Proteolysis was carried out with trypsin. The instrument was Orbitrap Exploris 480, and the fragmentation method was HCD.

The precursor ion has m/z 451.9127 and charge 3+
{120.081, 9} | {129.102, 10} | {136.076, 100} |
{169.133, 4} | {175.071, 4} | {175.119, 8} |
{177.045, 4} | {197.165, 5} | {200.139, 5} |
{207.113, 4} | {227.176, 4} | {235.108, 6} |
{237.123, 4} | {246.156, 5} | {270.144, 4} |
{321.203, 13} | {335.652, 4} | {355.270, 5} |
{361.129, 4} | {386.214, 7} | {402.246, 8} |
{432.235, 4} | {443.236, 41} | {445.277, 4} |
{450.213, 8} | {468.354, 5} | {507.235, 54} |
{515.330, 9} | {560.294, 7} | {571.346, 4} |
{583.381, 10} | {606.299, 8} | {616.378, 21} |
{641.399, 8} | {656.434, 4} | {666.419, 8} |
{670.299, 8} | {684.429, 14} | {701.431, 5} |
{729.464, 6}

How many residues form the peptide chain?
Length: 12 residues.

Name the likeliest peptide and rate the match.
{"KIIIDTYGGM(ox)AR": "99%"}

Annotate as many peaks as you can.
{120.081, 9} none | {129.102, 10} none | {136.076, 100} Y immonium |
{169.133, 4} b3-H2O++ | {175.071, 4} none | {175.119, 8} y1 |
{177.045, 4} none | {197.165, 5} none | {200.139, 5} none |
{207.113, 4} none | {227.176, 4} int(II) | {235.108, 6} none |
{237.123, 4} none | {246.156, 5} y2 | {270.144, 4} none |
{321.203, 13} none | {335.652, 4} y6++ | {355.270, 5} b3 |
{361.129, 4} none | {386.214, 7} y4-CH4SO | {402.246, 8} none |
{432.235, 4} none | {443.236, 41} y5-CH4SO | {445.277, 4} none |
{450.213, 8} y4 | {468.354, 5} b4 | {507.235, 54} y5 |
{515.330, 9} none | {560.294, 7} none | {571.346, 4} none |
{583.381, 10} b5 | {606.299, 8} y6-CH4SO | {616.378, 21} none |
{641.399, 8} none | {656.434, 4} a6 | {666.419, 8} b6-H2O |
{670.299, 8} y6 | {684.429, 14} b6 | {701.431, 5} none |
{729.464, 6} none

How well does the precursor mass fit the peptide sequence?
Expected m/z 451.9114; deviation +3.0 ppm.

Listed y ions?
y1, y2, y4, y5 and y6.

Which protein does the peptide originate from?
S-adenosylmethionine synthase (metK, A0ABY3GWR6, Streptomyces albidoflavus), residues 268 to 279 (not unique: other genes encoding it, 1).

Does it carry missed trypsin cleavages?
1, namely after K1.